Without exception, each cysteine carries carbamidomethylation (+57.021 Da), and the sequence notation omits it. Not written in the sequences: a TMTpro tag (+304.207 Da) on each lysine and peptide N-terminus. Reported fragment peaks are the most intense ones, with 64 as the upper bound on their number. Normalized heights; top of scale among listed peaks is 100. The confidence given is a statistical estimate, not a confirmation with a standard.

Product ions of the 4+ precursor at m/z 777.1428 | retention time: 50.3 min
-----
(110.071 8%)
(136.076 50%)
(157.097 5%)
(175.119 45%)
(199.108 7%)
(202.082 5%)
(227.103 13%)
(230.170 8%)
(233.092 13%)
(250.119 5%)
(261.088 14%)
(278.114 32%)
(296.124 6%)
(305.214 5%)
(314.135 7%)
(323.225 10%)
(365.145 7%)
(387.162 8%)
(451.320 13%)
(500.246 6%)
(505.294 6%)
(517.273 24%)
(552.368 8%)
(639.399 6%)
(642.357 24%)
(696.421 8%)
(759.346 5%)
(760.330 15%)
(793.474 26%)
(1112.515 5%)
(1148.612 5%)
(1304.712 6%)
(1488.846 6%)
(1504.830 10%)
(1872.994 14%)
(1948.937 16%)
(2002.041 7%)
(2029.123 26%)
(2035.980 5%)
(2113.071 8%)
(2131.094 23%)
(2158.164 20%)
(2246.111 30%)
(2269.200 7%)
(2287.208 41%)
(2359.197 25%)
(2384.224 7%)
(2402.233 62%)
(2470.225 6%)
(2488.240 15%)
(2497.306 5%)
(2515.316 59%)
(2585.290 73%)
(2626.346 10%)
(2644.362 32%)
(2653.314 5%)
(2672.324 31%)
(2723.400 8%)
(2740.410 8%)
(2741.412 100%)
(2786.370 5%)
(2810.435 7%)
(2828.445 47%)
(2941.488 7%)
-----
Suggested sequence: YNSPELDEEGYSIRPEEPGSTK (0.90)
PTMs: only the fixed ones
Elemental formula: C123[13C]14H211N29[15N]4O48
Monoisotopic mass: 3104.5435 Da
Matched intensity: 14%
Bond coverage: 8 of 21
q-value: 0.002
Precursor neutral mass: 3104.542 Da
Order taken from the database: Y1-Y11, S12-I13, P15-E17
Ions assigned:
451.320: y1
552.368: y2
639.399: y3
696.421: y4
793.474: y5
1148.612: y8
1304.712: y9
1504.830: y11
517.273: y7-H2O²⁺
136.076: immonium Y
305.214: intact tag

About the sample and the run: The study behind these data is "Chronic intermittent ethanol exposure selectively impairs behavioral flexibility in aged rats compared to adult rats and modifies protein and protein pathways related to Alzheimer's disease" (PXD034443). The sample originates from Rattus norvegicus. Recorded for this sample: material: hippocampus; time: young adult (8 weeks old at start); tmt mix: ethanol gavage and water gavage rats; fraction: 13. The digestion used trypsin. Acquisition instrument: Q Exactive HF.